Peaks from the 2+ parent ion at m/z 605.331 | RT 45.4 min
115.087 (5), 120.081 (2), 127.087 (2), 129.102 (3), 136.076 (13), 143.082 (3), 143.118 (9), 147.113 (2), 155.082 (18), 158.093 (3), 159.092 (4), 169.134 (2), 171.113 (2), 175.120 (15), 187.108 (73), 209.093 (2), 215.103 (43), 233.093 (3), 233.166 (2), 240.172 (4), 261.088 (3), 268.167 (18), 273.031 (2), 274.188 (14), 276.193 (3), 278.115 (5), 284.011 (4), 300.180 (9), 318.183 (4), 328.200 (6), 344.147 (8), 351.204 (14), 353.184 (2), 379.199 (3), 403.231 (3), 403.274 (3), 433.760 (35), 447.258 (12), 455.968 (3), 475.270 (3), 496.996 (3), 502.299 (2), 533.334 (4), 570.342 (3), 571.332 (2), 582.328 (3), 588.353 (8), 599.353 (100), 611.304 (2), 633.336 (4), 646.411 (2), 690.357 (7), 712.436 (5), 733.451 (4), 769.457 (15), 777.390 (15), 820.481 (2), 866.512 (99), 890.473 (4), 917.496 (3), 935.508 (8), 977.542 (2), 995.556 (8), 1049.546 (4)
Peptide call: DVEPGLPVEVR
Probability: 0.99
Modifications: none
Matched intensity: 72%
Bonds covered: 9 of 10
Species: Homo sapiens
Neutral mass: 1208.647 Da
Residues the ladder does not order: D1-V2
Marked peaks: 599.353 [y5]; 866.512 [y8]; 187.108 [a2]; 215.103 [b2]; 433.760 [y8++]; 268.167 [internal PGL]; 155.082 [internal PG]; 175.120 [y1]; 769.457 [y7]; 274.188 [y2]; 143.118 [internal GL-CO]; 300.180 [y5++]; 344.147 [b3]; 995.556 [y9]; 712.436 [y6]; 582.328 [y5-NH3]; 403.231 [y3]; 158.093 [y1-NH3]; 127.087 [internal PG-CO]; 977.542 [y9-H2O]; 611.304 [b6]; 171.113 [internal GL]; 502.299 [y4]

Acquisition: The sample is from Homo sapiens. Fragmentation = HCD.